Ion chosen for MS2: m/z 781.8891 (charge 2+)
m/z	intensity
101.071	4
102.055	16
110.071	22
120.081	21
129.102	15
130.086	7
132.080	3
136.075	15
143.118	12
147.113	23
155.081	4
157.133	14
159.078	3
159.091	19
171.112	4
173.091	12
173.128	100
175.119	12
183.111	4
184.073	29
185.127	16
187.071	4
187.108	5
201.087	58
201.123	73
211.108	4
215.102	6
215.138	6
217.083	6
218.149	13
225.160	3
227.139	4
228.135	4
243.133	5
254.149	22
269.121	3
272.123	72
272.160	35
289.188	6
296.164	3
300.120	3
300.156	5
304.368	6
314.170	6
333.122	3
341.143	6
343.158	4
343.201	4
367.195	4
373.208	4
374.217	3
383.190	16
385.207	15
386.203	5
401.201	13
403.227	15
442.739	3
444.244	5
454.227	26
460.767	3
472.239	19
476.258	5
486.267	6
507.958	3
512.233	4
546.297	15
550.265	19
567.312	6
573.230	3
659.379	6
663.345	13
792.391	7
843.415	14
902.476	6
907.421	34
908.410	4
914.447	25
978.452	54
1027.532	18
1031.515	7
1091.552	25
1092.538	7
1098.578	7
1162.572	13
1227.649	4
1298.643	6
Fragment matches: [(102.055, "imm E"), (129.102, "y1-H2O"), (130.086, "y1-NH3"), (147.113, "y1"), (157.133, "int(IA-CO)"), (159.078, "int(AD-CO)"), (173.091, "int(AE-CO)"), (173.128, "a2"), (183.111, "b2-H2O"), (185.127, "int(IA)"), (187.071, "int(AD)"), (201.087, "int(AE)"), (201.123, "b2"), (215.138, "int(EI-CO)"), (218.149, "y2"), (243.133, "int(EI)"), (254.149, "b3-H2O"), (272.123, "int(AEA)"), (272.160, "b3"), (289.188, "y3"), (300.156, "int(LAD)"), (314.170, "int(IAE)"), (333.122, "int(M(ox)NA)"), (373.208, "a4"), (383.190, "b4-H2O"), (385.207, "int(IAEA)"), (386.203, "y4-NH3"), (401.201, "b4"), (403.227, "y4"), (444.244, "a5"), (454.227, "b5-H2O"), (472.239, "b5"), (486.267, "y5-CH4SO"), (550.265, "y5"), (567.312, "b6-H2O"), (663.345, "y6"), (792.391, "y7"), (843.415, "y8-CH4SO"), (907.421, "y8"), (978.452, "y9"), (1091.552, "y10"), (1098.578, "y11-CH4SO"), (1162.572, "y11")]
Ranked matches:
- SIAEALADEIM(ox)NAAK, 0.99
Explained intensity: 72%
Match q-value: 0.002

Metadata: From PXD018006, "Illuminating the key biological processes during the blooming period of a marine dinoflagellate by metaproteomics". The analysed material came from Prorocentrum donghaiense. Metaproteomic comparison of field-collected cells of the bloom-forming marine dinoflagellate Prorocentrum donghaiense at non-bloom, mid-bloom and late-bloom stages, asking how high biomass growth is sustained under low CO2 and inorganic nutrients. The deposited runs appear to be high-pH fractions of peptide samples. Sample conditions: material: cells (field phytoplankton); setting: coastal sea, dinoflagellate bloom area; extract: tryptic peptides, high-pH reversed-phase fraction. Peptides were produced with trypsin as the protease. Run on Q Exactive HF, fragmented with HCD.